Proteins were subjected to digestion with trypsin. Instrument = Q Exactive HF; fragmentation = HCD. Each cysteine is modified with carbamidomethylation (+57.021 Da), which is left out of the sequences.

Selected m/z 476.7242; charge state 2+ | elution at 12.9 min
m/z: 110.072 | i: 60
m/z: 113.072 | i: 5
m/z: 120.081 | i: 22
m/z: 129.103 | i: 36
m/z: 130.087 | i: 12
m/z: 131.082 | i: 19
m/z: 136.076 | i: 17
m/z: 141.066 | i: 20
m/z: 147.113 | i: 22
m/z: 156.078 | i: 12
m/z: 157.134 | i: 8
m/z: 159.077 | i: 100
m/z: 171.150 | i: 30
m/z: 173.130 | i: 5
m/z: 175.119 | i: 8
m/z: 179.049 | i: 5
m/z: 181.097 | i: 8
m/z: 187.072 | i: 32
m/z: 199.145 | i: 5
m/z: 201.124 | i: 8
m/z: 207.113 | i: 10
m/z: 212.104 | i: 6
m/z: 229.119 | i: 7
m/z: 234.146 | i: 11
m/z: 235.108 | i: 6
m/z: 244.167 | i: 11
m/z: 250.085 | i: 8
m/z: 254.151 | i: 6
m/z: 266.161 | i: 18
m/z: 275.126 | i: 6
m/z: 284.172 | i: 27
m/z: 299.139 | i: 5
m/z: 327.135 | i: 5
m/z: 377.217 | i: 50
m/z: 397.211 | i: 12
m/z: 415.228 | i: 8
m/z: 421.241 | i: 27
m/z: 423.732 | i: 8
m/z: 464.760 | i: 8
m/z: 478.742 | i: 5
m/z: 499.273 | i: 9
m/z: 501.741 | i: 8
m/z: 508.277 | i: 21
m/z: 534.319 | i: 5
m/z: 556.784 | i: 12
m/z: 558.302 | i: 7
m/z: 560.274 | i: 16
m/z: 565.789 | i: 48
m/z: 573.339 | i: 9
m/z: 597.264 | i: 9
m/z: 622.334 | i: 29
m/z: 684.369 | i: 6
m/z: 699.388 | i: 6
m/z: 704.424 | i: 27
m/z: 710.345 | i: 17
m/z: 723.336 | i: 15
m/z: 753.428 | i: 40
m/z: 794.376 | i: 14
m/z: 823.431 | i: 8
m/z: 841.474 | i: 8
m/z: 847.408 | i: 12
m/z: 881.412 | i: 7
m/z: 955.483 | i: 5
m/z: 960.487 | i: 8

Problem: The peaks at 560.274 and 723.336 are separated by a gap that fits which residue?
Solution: Measured gap 163.062 versus residue mass 163.063: a match to tyrosine (Y).

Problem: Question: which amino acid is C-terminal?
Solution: K (lysine).

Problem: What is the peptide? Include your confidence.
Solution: ASAYYYSK (confidence 99%)

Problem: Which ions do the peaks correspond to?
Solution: 129.10 (y1-18), 130.09 (y1-17), 131.08 (a2), 136.08 (imm(Y)), 141.07 (b2-18), 147.11 (y1), 159.08 (b2), 212.10 (b3-18), 234.15 (y2), 397.21 (y3), 560.27 (y4), 723.34 (y5), 794.38 (y6), 881.41 (y7)

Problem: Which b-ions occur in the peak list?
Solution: b2.

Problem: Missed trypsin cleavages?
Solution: No.

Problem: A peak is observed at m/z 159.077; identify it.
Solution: mz=159.077; ion=b2; description=the first 2 residues (AS), charge 1+

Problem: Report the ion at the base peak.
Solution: m/z 159.077 is assigned as b2, that is, the first 2 residues (AS), charge 1+.